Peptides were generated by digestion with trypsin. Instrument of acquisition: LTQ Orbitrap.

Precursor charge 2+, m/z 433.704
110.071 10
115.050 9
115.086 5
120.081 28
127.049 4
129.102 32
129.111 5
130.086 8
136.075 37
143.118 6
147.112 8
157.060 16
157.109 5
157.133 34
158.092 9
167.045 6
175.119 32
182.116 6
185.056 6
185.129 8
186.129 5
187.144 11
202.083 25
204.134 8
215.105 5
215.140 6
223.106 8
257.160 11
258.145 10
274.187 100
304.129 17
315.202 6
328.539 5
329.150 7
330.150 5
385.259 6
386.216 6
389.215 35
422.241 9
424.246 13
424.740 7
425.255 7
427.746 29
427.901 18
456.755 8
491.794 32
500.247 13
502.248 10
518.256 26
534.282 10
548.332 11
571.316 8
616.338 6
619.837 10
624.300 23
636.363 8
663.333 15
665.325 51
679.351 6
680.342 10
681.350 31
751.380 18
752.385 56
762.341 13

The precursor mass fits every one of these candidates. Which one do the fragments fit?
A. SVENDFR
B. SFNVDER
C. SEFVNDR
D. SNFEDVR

D
Number of matched b and y ions: 1 for A, 2 for B, 1 for C and 6 for D.

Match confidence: secure
Ion assignments: 175.119 is y1, 274.187 is y2, 389.215 is y3, 518.256 is y4, 665.325 is y5, 202.083 is b2, 157.109 is y1-H2O, 158.092 is y1-NH3, 257.160 is y2-NH3, 500.247 is y4-H2O, 762.341 is y6-NH3, 185.056 is b2-NH3, 120.081 is immonium F